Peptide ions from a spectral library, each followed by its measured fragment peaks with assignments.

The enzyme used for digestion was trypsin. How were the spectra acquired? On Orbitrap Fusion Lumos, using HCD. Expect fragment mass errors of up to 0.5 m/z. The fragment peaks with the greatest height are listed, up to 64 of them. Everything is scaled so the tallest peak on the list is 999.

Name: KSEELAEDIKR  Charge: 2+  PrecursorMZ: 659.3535
  1200.6 = 31
  1199.6 = 63
  1191.6 = 29
  1190.6 = 587 <y10 13C>
  1189.7 = 999 <y10>
  1172.7 = 75
  1171.6 = 89 <y10-H2O>
  1144.6 = 32 <b10 13C>
  1143.6 = 55 <b10>
  1103.7 = 221 <y9 13C>
  1102.6 = 426 <y9>
  1085.7 = 33
  1084.6 = 44 <y9-H2O>
  1016.5 = 23 <b9 13C>
  1015.5 = 54 <b9>
  974.6 = 153 <y8 13C>
  973.6 = 344 <y8>
  955.6 = 33 <y8-H2O>
  903.5 = 60 <b8 13C>
  902.5 = 140 <b8>
  845.5 = 159 <y7 13C>
  844.5 = 401 <y7>
  787.4 = 40 <b7>
  732.4 = 185 <y6 13C>
  731.5 = 544 <y6>
  714.4 = 26 <y6-NH3>
  661.4 = 70
  651.5 = 124
  650.7 = 544 <precursor-H2O++>
  642.5 = 75
  641.7 = 95
  595.5 = 198 <y10++>
  588.4 = 25 <b5 13C>
  587.4 = 98 <b5>
  586.5 = 43
  569.3 = 28 <b5-H2O>
  559.4 = 60 <a5>
  552.4 = 26
  551.7 = 70
  542.6 = 50
  532.4 = 27 <y4 13C>
  531.4 = 138 <y4>
  530.4 = 21
  474.3 = 46 <b4>
  459.3 = 32
  457.2 = 41
  456.3 = 47 <b4-H2O>
  429.3 = 24
  423.0 = 23 <y7++>
  417.4 = 48 <y3 13C>
  416.4 = 240 <y3>
  399.3 = 28 <y3-NH3>
  346.1 = 64
  345.2 = 55 <b3>
  328.2 = 27
  327.2 = 32 <b3-H2O>
  309.1 = 27
  303.3 = 42 <y2>
  217.1 = 36
  216.1 = 62 <b2>
  213.1 = 24
  199.1 = 27
  198.1 = 39 <b2-H2O>
  175.2 = 189 <y1>
Conf.: secure

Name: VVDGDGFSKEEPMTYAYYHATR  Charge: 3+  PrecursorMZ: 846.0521
  1632.7 = 195 <y13 13C>
  1631.7 = 212 <y13>
  1504.7 = 171
  1375.7 = 180
  1374.7 = 594
  1373.7 = 539 <y11>
  1361.6 = 178
  1277.6 = 310 <y10 13C>
  1276.6 = 335 <y10>
  1247.5 = 229
  1219.4 = 171 <y21++>
  1170.8 = 257
  1169.8 = 999 <y20++>
  1163.5 = 178 <b11>
  1161.4 = 308
  1160.5 = 219
  1147.5 = 194
  1146.5 = 225 <y9 13C>
  1145.6 = 408 <y9>
  1113.1 = 151
  1112.2 = 262 <y19++>
  1064.6 = 179
  1061.9 = 154
  1045.5 = 370 <y8 13C>
  1044.6 = 469 <y8>
  1025.9 = 165 <y17++>
  965.5 = 331
  930.4 = 152
  924.3 = 273 <y15++>
  882.4 = 340 <y7 13C>
  881.5 = 530 <y7>
  837.5 = 352
  828.5 = 608 <b15++>
  819.7 = 155
  811.3 = 347 <y6 13C>
  810.4 = 604 <y6>
  784.4 = 167
  761.6 = 170
  742.2 = 150
  729.6 = 150
  688.4 = 193
  687.5 = 138 <y11++ or b13-H2O++>
  648.4 = 140 <y5 13C>
  647.4 = 503 <y5>
  630.4 = 200
  615.4 = 137
  543.2 = 167 <b6>
  526.2 = 153
  522.7 = 261 <y8++>
  484.3 = 313 <y4>
  474.3 = 252
  456.2 = 148
  447.2 = 150
  446.2 = 161
  406.0 = 155 <y6++>
  345.2 = 308
  314.2 = 158 <b3>
  301.2 = 243
  244.1 = 148
  201.1 = 151
  199.0 = 260
  185.1 = 244
  175.1 = 167 <y1>
  171.1 = 678 <a2>
Conf.: secure

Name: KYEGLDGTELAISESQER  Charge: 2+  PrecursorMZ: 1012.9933
  1851.9 = 68
  1781.8 = 61
  1780.8 = 60
  1779.8 = 109
  1606.0 = 54 <y15 13C>
  1604.8 = 68 <y15>
  1524.7 = 82
  1523.7 = 211
  1522.7 = 295
  1435.7 = 76 <y13 13C>
  1434.7 = 74 <y13>
  1408.6 = 49
  1320.7 = 83 <y12 13C>
  1319.7 = 117 <y12>
  1273.6 = 87 <b12-NH3>
  1182.6 = 54
  1165.6 = 50
  1164.6 = 115
  1161.7 = 52
  1160.6 = 89
  1159.6 = 303
  1158.6 = 594
  1111.4 = 121
  1088.5 = 98
  1087.6 = 327
  1005.1 = 416
  1004.3 = 999 <precursor-H2O++>
  995.3 = 119
  992.1 = 75
  991.4 = 159
  983.0 = 93
  982.2 = 171
  974.2 = 71
  973.2 = 107
  961.1 = 54
  960.2 = 93
  951.2 = 62
  948.7 = 192
  938.5 = 50
  933.5 = 51
  919.5 = 66 <y8>
  869.6 = 50
  868.4 = 223
  867.4 = 530 <y16++>
  862.3 = 95
  861.4 = 207 <b16++>
  849.5 = 83
  848.5 = 50 <y7>
  752.4 = 87
  735.4 = 79
  706.4 = 53 <b6>
  689.4 = 80 <b6-NH3 or b13++>
  675.4 = 149
  618.4 = 52
  592.0 = 57
  504.3 = 101
  503.3 = 469
  486.2 = 48
  485.3 = 58
  466.3 = 52
  375.2 = 59
  246.2 = 246
  201.1 = 54
  175.1 = 132 <y1>
Conf.: secure

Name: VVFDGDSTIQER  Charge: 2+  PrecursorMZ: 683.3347
  1169.4 = 54
  1168.6 = 522 <y10 13C>
  1167.5 = 999 <y10>
  1150.4 = 46 <y10-H2O 13C>
  1149.5 = 83 <y10-H2O>
  1090.6 = 55
  1051.5 = 74
  1022.4 = 45
  1021.6 = 229 <y9 13C>
  1020.5 = 539 <y9>
  1003.6 = 60
  974.7 = 48
  921.5 = 52
  906.4 = 245 <y8 13C>
  905.5 = 522 <y8>
  888.3 = 42 <y8-NH3>
  861.5 = 62
  857.6 = 137
  856.4 = 125
  849.5 = 80
  848.4 = 102 <y7>
  821.4 = 47 <b8>
  807.6 = 107
  806.5 = 70
  749.6 = 49
  746.5 = 44
  734.3 = 107 <y6 13C>
  733.4 = 309 <y6>
  704.3 = 59
  686.3 = 45
  675.3 = 81
  674.3 = 52 <precursor-H2O++>
  666.3 = 47
  665.5 = 97
  646.4 = 99 <y5>
  640.5 = 52
  637.2 = 46
  633.6 = 55
  605.2 = 54
  587.3 = 46
  584.4 = 48 <y10++>
  545.3 = 129 <y4>
  537.1 = 54
  527.3 = 52 <y4-H2O>
  519.3 = 53
  518.2 = 103 <b5>
  467.7 = 113
  452.4 = 43
  434.8 = 82
  432.3 = 122 <y3>
  429.2 = 47
  395.2 = 44
  383.2 = 53
  301.1 = 69
  235.1 = 78
  230.1 = 86
  219.1 = 79
  217.2 = 62
  201.0 = 42
  199.1 = 218 <b2>
  187.1 = 45
  175.1 = 93 <y1>
  172.1 = 49
  171.1 = 485 <a2>
Conf.: secure

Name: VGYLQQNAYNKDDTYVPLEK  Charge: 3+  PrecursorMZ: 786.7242
  1305.7 = 89 <y11-NH3 13C>
  1304.7 = 107 <y11-NH3>
  1171.5 = 74
  1159.5 = 82
  1130.8 = 101
  1129.9 = 79 <y19++>
  1118.6 = 78
  1101.8 = 74 <y18++>
  1076.7 = 109
  1020.3 = 186 <y17++>
  1000.5 = 92
  983.2 = 94
  974.0 = 316
  965.7 = 109
  964.2 = 227
  963.4 = 83 <y16++>
  955.7 = 210
  954.9 = 127
  925.2 = 80
  918.7 = 353
  901.6 = 75
  900.5 = 126
  899.7 = 111 <y15++>
  891.7 = 207
  890.7 = 89
  860.5 = 112
  857.6 = 74
  836.4 = 72
  835.7 = 89 <y14++>
  831.4 = 77 <y7-H2O>
  826.5 = 79 <y14-H2O++>
  779.5 = 90
  778.7 = 203 <y13++>
  770.4 = 100
  769.5 = 250 <y13-H2O++>
  748.2 = 219
  747.1 = 143
  743.5 = 103
  723.4 = 92
  716.6 = 112
  707.4 = 410
  674.3 = 97
  638.5 = 75
  631.3 = 98 <b11-H2O++>
  623.4 = 85
  587.4 = 99
  586.4 = 104
  488.2 = 77
  487.3 = 300 <y4 13C>
  486.3 = 999 <y4>
  468.5 = 81
  458.3 = 90
  405.3 = 123 <a4>
  367.3 = 84
  340.3 = 127
  320.2 = 222 <b3>
  314.2 = 81
  296.2 = 99
  276.2 = 132 <y2>
  275.2 = 92
  258.2 = 171 <y2-H2O>
  257.1 = 73
  242.1 = 113
  157.0 = 76 <b2>
Conf.: secure

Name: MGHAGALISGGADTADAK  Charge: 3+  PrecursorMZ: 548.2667
  895.5 = 86
  894.5 = 92
  893.5 = 287 <y10 13C>
  892.5 = 613 <y10>
  874.4 = 71 <y10-H2O>
  866.5 = 80
  806.4 = 186 <y9 13C>
  805.4 = 446 <y9>
  752.4 = 96 <b8 13C>
  751.5 = 226 <b8>
  749.4 = 120 <y8 13C>
  748.4 = 296 <y8>
  732.5 = 50
  725.4 = 66
  724.4 = 58
  723.5 = 61 <a8>
  716.0 = 41
  707.4 = 70
  692.3 = 63 <y7 13C>
  691.4 = 135 <y7>
  675.4 = 61
  674.6 = 51
  640.4 = 101
  639.3 = 349 <b7 13C>
  638.4 = 999 <b7>
  621.4 = 149 <y6 13C>
  620.4 = 433 <y6>
  618.6 = 47
  617.7 = 52
  615.0 = 68
  611.4 = 61
  610.4 = 172 <a7>
  602.4 = 60 <y6-H2O>
  593.4 = 45
  543.1 = 107
  542.4 = 271 <precursor-H2O+++>
  539.5 = 62
  536.6 = 64
  531.3 = 48
  527.2 = 41
  526.3 = 95 <b6 13C>
  525.3 = 295 <b6>
  507.4 = 104 <b6-H2O>
  506.3 = 60 <y5 13C>
  505.4 = 218 <y5>
  497.3 = 61 <a6>
  448.3 = 43 <b10++>
  446.6 = 45
  405.4 = 47
  404.3 = 101 <y4>
  403.2 = 53 <y9++>
  397.3 = 57 <b4>
  394.3 = 45
  362.4 = 68
  346.2 = 47 <y7++>
  333.3 = 80 <y3>
  326.2 = 63 <b3>
  305.8 = 110
  218.2 = 114 <y2>
  202.1 = 77
  201.2 = 82 <y2-NH3>
  187.2 = 66
  183.1 = 69
  173.2 = 49
Conf.: secure